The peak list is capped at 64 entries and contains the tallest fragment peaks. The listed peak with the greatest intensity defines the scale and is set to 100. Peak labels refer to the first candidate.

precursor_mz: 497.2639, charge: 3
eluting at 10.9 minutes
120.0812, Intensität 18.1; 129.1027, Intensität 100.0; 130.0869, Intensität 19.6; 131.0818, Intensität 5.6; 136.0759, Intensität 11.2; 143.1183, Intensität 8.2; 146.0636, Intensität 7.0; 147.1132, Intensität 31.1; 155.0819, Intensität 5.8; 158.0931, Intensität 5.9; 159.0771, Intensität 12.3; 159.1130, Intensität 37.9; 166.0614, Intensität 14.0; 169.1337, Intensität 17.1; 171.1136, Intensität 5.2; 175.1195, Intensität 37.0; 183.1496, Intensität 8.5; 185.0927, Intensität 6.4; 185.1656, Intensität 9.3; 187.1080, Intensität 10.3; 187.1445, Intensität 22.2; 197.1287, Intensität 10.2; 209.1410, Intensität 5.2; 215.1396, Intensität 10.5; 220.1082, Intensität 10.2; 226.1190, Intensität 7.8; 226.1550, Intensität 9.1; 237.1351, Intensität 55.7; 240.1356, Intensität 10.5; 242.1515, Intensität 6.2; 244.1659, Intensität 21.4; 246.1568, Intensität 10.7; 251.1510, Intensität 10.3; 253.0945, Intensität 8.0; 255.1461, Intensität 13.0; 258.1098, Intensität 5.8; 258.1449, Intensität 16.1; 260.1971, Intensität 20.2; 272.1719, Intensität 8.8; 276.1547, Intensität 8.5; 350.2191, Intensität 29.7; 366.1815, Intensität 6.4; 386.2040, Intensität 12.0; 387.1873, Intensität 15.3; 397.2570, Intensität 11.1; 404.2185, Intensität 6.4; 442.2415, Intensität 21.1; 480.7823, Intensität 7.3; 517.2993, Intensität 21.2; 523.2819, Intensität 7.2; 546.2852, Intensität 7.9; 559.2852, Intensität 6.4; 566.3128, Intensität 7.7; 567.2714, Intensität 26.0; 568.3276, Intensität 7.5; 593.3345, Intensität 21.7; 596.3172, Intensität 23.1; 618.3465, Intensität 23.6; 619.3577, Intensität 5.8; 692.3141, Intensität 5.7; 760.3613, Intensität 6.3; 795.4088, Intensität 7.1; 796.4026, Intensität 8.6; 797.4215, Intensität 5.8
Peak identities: y1 +K = 147.1132; y2 +P = 244.1659; y7 = 797.4215; b2 +GL = 171.1136; b4 +RD = 442.2415; b6 +PG = 596.3172; b11++ = 567.2714; y1-H2O = 129.1027; y1-NH3 = 130.0869; y2-H2O = 226.1550; a2 = 143.1183
Call: GLRDPGPSTHDIPK 99%
Chemical formula: C64H104N20O21; Calculated mass: 1488.7685 Da; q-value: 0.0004; Taxon: Homo sapiens; Order taken from the database: G1-L2, R3-D4, P5-G6, S8-D11

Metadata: Taxon: Homo sapiens. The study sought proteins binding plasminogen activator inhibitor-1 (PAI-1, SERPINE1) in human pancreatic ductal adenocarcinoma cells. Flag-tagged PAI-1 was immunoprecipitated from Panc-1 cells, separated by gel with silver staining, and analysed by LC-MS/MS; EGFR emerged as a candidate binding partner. Protease: trypsin. Mass spectrometer: Q Exactive Plus. Fragmentation method: HCD.